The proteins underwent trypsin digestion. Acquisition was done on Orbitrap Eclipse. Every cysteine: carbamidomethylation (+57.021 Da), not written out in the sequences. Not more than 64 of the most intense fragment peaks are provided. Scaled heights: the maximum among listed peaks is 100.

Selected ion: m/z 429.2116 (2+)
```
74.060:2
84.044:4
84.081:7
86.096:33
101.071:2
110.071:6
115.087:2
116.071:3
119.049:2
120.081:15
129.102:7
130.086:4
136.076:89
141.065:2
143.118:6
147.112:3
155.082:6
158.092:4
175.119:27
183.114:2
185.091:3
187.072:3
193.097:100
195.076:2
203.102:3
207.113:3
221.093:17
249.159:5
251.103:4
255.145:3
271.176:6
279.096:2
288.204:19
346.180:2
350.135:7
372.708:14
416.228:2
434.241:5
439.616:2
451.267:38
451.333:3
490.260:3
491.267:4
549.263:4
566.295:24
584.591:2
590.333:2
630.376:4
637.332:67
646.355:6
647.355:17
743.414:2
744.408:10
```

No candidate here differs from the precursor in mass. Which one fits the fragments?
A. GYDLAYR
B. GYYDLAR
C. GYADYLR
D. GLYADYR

GYADYLR, candidate C.

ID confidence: secure, 99%
Peak identities: 175.119 is y1 +R | 288.204 is y2 +L | 451.267 is y3 +Y | 566.295 is y4 +D | 637.332 is y5 +A | 221.093 is b2 +GY | 158.092 is y1-NH3 | 271.176 is y2-NH3 | 434.241 is y3-NH3 | 549.263 is y4-NH3 | 193.097 is a2 | 187.072 is AD internal | 251.103 is DY-CO internal | 279.096 is DY internal | 350.135 is YAD internal | 86.096 is immonium L/I | 136.076 is immonium Y